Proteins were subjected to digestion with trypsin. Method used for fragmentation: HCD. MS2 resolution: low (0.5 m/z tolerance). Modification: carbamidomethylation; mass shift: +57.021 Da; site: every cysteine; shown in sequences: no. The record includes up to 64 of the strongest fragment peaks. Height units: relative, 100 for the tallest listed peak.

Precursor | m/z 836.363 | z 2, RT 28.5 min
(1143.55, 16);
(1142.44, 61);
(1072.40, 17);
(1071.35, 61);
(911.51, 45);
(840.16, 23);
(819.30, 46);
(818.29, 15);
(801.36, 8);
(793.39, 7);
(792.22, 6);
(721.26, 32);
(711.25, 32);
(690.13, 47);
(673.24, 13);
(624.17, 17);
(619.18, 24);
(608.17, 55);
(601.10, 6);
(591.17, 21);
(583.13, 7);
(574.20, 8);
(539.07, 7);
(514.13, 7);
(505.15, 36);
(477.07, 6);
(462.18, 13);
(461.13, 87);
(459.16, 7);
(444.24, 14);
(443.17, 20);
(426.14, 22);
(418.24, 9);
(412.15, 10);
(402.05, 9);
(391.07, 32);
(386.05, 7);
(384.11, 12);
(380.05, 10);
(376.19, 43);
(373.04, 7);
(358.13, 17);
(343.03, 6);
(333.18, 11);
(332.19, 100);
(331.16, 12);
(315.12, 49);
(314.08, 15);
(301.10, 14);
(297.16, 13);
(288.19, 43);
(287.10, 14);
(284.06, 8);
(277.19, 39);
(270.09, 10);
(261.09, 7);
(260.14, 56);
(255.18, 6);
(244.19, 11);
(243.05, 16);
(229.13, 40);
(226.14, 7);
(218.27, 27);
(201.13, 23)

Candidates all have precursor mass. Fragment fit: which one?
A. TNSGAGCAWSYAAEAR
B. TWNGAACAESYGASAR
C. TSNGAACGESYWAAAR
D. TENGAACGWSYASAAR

Candidate B: TWNGAACAESYGASAR. Matches (b and y ions) = 1 for A, 12 for B, 2 for C and 3 for D.

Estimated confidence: 99%
Peak annotations: 260.14 is a2; 270.09 is b2-H2O; 288.19 is b2; 315.12 is y3-H2O; 384.11 is b3-H2O; 386.05 is y4-H2O; 402.05 is b3; 443.17 is y5-H2O; 459.16 is b4; 461.13 is y5; 462.18 is y5 M+1; 583.13 is b6-H2O; 601.10 is b6; 624.17 is y6; 711.25 is y7; 911.51 is y9; 1071.35 is y10; 1072.40 is y10 M+1; 1142.44 is y11; 1143.55 is y11 M+1